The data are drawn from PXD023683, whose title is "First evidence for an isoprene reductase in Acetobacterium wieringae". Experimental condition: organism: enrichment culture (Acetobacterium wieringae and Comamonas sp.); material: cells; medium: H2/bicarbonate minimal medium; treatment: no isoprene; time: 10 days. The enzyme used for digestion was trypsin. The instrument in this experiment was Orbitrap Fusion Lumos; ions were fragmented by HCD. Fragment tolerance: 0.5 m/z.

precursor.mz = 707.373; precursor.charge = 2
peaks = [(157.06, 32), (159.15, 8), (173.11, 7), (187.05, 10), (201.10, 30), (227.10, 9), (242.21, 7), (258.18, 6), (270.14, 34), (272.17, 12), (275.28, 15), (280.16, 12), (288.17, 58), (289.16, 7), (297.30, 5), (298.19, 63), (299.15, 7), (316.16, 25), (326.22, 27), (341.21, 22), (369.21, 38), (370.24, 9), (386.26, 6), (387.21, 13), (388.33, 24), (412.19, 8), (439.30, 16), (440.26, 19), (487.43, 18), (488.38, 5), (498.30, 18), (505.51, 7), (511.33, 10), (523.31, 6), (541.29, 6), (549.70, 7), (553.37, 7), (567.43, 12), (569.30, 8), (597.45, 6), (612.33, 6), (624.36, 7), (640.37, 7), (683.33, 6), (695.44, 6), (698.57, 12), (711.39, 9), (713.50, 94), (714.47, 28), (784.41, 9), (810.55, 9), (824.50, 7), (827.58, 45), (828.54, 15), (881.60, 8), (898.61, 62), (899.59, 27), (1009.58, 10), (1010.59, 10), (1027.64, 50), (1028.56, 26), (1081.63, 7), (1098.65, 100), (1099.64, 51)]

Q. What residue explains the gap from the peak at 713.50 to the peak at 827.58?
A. Gap: 114.08 | Match: asparagine (N) | Residue mass: 114.04

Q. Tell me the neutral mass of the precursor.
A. Neutral mass = 2 × (m/z − 1.00728) = 1412.731 Da.

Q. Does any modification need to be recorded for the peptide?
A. No modifications to list.

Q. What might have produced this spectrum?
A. EWAEANPEVLKK
Certainty: secure, 99%

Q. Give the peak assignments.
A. 275.28 y2+ | 388.33 y3+ | 487.43 y4+ | 713.50 y6+ | 827.58 y7+ | 898.61 y8+ | 1027.64 y9+ | 1098.65 y10+ | 316.16 b2+ | 387.21 b3+ | 258.18 y2-NH3+ | 695.44 y6-H2O+ | 810.55 y7-NH3+ | 881.60 y8-NH3+ | 1009.58 y9-H2O+ | 1010.59 y9-NH3+ | 1081.63 y10-NH3+ | 298.19 b2-H2O+ | 369.21 b3-H2O+ | 498.30 b4-H2O+ | 569.30 b5-H2O+ | 683.33 b6-H2O+ | 288.17 a2+ | 698.57 parent-H2O++ | 159.15 Imm-W | 370.24 b3-H2O+ M+1 | 714.47 y6+ M+1 | 828.54 y7+ M+1 | 899.59 y8+ M+1 | 1028.56 y9+ M+1 | 1099.64 y10+ M+1

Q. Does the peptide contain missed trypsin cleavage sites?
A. 1: after K11.

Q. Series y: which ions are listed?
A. y2, y3, y4, y6, y7, y8, y9 and y10.

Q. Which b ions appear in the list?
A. b2 and b3.

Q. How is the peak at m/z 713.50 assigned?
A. The peak at m/z 713.50 belongs to y6+, i.e. the last 6 residues (PEVLKK), charge 1+.